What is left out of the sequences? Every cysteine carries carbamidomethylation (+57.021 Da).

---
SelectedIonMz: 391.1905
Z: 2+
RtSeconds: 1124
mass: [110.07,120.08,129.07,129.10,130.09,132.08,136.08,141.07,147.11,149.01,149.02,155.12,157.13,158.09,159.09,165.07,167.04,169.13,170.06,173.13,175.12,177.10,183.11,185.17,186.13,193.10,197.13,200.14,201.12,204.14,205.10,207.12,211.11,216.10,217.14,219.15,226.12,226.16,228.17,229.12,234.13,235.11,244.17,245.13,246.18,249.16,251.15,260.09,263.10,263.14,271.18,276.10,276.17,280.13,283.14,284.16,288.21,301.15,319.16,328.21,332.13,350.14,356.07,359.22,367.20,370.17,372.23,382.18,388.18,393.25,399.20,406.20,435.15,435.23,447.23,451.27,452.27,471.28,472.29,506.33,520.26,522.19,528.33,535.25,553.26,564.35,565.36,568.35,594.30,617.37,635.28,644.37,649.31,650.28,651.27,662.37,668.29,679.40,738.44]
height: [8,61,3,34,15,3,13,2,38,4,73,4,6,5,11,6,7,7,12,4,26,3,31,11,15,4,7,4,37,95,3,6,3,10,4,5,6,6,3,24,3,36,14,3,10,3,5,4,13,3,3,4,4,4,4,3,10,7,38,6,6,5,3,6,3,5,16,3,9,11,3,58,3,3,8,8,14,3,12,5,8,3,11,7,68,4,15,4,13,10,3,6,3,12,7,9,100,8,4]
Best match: IDFSDGK 99%
Elemental formula: C34H52N8O13
Precursor error: +1.4 ppm
Share of listed intensity explained: 55%
Bond coverage: 6 of 6
Organism: Homo sapiens
Termini: one end was not made by the enzyme
Stretches of unproven order: none
Fragment assignments: {"668.29": "y6", "204.14": "y2", "553.26": "y5", "120.08": "imm F", "406.20": "y4", "319.16": "y3", "147.11": "y1", "201.12": "a2", "235.11": "internal-FS", "129.10": "y1-H2O", "229.12": "b2", "186.13": "y2-H2O", "130.09": "y1-NH3", "263.10": "internal-DF", "650.28": "y6-H2O", "388.18": "y4-H2O", "535.25": "y5-H2O", "301.15": "y3-H2O", "207.12": "internal-FS-CO", "332.13": "internal-DFS-H2O", "350.14": "internal-DFS", "260.09": "internal-SDG", "211.11": "b2-H2O", "382.18": "parent-H2O²⁺", "635.28": "b6"}

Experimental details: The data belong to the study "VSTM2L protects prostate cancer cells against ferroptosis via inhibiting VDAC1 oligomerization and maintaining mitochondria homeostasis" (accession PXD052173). The sample analysed here came from Homo sapiens. Conditions of this sample: strain: LNCaP; material: cells; health: prostate cancer; genotype: overexpression of 3xFlag-VSTM2L; treatment: anti-Flag pull-down of VSTM2L; extract: anti-Flag immunoprecipitate, gel bands. Protease for the digest: trypsin. Tandem mass spectra were obtained on Q Exactive HF by means of HCD fragmentation.